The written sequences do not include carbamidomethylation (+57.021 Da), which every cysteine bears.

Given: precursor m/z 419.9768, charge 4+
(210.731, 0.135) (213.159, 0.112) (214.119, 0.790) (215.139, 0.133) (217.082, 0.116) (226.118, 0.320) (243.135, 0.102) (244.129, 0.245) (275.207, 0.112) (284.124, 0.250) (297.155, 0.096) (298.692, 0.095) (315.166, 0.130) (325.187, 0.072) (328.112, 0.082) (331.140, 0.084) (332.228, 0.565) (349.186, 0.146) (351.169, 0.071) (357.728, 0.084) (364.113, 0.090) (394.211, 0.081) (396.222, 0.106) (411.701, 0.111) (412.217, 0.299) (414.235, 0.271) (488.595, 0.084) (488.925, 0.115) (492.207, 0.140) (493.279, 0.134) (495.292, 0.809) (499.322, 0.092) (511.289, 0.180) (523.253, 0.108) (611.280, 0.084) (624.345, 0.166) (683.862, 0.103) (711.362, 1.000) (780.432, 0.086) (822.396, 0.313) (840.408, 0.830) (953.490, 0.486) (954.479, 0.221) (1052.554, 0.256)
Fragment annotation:
275.207 → y2
332.228 → y3
495.292 → y4
711.362 → y6
840.408 → y7
953.490 → y8
1052.554 → y9
683.862 → y12(2+)
488.595 → y13(3+)
214.119 → b2
822.396 → y7-18
411.701 → y7-18(2+)
213.159 → int VL
215.139 → int LE-28
217.082 → int ES
243.135 → int LE
244.129 → int DK
284.124 → int PAD
315.166 → int ADK
349.186 → int YGK
412.217 → int PADK
414.235 → int ADKV
511.289 → int PADKV
488.925 → y13(3+) M+1
Putative peptide: VNPADKVLESEYGKK, firm, 99%
Modifications: none
Molecular formula: C74H121N19O25
Precursor mass error: -0.0 ppm
Backbone bonds with an ion: 9 of 14
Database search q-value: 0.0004
Protein match: Photosystem II extrinsic protein U (psbU, P74765)
Location: 45-59
Neutral mass: 1675.878 Da
Order not shown by the fragments: V1-N2, A4-K6, S10-E11

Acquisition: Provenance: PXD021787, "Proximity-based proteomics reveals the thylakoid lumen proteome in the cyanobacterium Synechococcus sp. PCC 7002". Species listed for the study: Synechococcus sp. and Picosynechococcus sp. PCC 7002. The enzyme used for digestion was trypsin. The mass spectrometer used for acquisition was Q Exactive HF-X. Fragments with a clear isotope pattern were recalculated as singly charged ions.